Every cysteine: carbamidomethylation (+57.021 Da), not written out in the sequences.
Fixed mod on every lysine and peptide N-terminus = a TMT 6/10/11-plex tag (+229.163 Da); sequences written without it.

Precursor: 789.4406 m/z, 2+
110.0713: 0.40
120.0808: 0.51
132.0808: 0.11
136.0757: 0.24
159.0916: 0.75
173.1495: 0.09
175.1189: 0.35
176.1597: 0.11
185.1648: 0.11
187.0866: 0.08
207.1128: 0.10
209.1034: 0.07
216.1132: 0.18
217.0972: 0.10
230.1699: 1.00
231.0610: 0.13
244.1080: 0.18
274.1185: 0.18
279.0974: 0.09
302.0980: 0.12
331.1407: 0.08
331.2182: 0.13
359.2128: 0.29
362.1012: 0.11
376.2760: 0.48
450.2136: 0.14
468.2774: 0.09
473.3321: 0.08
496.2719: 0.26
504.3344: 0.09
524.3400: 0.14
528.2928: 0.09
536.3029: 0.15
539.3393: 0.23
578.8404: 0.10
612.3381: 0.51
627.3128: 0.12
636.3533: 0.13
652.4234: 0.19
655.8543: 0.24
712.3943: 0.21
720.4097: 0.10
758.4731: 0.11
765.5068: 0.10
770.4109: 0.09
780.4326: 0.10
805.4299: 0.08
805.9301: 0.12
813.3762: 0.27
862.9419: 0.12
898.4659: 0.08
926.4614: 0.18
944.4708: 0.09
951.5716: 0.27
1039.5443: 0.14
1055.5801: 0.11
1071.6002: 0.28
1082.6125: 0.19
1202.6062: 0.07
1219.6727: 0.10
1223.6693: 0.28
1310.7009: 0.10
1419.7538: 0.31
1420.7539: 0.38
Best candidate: EHMGEILYK
Posterior probability: 99%
Calculated mass: 1576.8689 Da; Precursor error: -1.4 ppm; Backbone bonds with an ion: 7 of 8; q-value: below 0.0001; Species: Mus musculus; Neutral mass: 1576.867 Da
Matched peaks:
110.0713,immonium H
136.0757,immonium Y
230.1699,intact tag
331.2182,a(1)
359.2128,b(1)
376.2760,y(1)
468.2774,a(2)
496.2719,b(2)
539.3393,y(2)
627.3128,b(3)
652.4234,y(3)
765.5068,y(4)
780.4326,precursor-18^2
813.3762,b(5)
898.4659,a(6)
926.4614,b(6)
951.5716,y(6)
1039.5443,b(7)
1082.6125,y(7)
1202.6062,b(8)
1219.6727,y(8)

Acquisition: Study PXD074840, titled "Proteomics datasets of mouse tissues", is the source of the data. Source organism: Mus musculus. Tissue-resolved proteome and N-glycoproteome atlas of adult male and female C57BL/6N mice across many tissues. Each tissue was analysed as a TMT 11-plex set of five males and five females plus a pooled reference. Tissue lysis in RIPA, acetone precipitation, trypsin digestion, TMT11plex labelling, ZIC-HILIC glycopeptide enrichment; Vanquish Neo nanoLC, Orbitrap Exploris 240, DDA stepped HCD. Sample conditions: strain: C57BL/6N; sex: male and female mixed in TMT set. Cleaved with trypsin. Recorded with HCD fragmentation (instrument: Orbitrap Exploris 240).